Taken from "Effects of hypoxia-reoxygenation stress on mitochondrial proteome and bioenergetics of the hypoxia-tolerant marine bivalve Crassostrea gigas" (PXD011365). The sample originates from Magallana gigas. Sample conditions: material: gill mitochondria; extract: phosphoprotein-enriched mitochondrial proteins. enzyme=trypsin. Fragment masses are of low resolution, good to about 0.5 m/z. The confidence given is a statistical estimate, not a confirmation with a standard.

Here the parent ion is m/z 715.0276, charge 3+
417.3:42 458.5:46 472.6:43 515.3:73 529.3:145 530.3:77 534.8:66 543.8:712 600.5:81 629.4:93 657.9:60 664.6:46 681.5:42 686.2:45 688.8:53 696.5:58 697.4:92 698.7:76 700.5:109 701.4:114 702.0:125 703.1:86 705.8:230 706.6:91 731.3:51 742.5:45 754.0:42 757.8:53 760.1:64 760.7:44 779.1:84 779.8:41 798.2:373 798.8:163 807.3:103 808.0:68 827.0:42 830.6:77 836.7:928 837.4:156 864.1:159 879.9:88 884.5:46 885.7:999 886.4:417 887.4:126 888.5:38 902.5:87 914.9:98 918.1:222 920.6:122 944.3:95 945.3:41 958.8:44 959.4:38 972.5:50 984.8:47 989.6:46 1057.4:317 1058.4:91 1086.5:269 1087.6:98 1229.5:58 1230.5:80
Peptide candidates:
1. FGAHC(cam)EELLPSC(cam)IVLLER (99%)
Modifications: carbamidomethylation on C5 and carbamidomethylation on C12
Error: +0.4 ppm
Backbone bonds with an ion: 9 of 17
Precursor neutral mass: 2142.061 Da
Order taken from the database: F1-L8, P10-S11
Matched peaks: 417.3 = y3, 472.6 = b8^2+, 529.3 = b9^2+, 543.8 = y9^2+, 600.5 = y10^2+, 629.4 = y5, 701.4 = b12^2+, 742.5 = y6, 757.8 = b13^2+, 807.3 = b14^2+, 864.1 = b15^2+, 902.5 = y7, 920.6 = b16^2+, 944.3 = b8, 945.3 = b8 isotope, 972.5 = y8-NH3, 984.8 = b17^2+, 1057.4 = b9, 1058.4 = b9 isotope, 1086.5 = y9, 1087.6 = y9 isotope